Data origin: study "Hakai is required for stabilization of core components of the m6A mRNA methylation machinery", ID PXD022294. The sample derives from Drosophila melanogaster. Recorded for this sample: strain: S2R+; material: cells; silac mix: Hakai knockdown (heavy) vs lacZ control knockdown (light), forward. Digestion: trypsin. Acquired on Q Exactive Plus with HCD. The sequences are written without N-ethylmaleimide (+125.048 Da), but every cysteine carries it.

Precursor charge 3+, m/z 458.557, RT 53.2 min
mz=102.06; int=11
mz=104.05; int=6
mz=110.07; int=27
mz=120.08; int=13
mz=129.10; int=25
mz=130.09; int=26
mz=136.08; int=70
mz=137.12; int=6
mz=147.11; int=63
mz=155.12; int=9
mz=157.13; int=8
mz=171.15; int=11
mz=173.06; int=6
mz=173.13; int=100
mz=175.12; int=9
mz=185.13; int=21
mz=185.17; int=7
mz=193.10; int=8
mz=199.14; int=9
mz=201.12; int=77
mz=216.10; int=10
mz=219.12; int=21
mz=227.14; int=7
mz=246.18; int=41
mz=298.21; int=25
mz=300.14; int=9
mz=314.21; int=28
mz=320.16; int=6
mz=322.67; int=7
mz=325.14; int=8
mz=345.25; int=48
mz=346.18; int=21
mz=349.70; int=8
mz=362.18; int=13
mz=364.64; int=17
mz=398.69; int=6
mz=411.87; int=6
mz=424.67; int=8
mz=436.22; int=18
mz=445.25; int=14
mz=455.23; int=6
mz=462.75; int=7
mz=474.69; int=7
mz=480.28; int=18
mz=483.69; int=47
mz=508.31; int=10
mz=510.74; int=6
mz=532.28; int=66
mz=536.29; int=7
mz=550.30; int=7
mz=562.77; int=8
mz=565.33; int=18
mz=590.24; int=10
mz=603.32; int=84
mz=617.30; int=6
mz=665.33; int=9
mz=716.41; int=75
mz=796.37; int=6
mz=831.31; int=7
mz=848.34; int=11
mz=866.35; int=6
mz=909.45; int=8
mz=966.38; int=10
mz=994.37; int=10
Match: ELHCSNGYVVK (confidence 99%)
Mods: only the fixed ones; Molecular formula: C60H92N16O19S; Monoisotopic mass: 1372.6445 Da; Explained intensity: 39%; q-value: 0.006; Neutral mass: 1372.649 Da
Fragment annotation: y(1) at 147.11, y(2) at 246.18, y(3) at 345.25, y(3)^2 at 173.13, y(4) at 508.31, y(5) at 565.33, b(7) at 866.35, y(1)-18 at 129.10, y(1)-17 at 130.09, b(3)-18 at 362.18, b(4)-18 at 590.24, b(7)-18 at 848.34, b(7)-18^2 at 424.67, a(1) at 102.06, internal GYV at 320.16, imm H at 110.07, imm Y at 136.08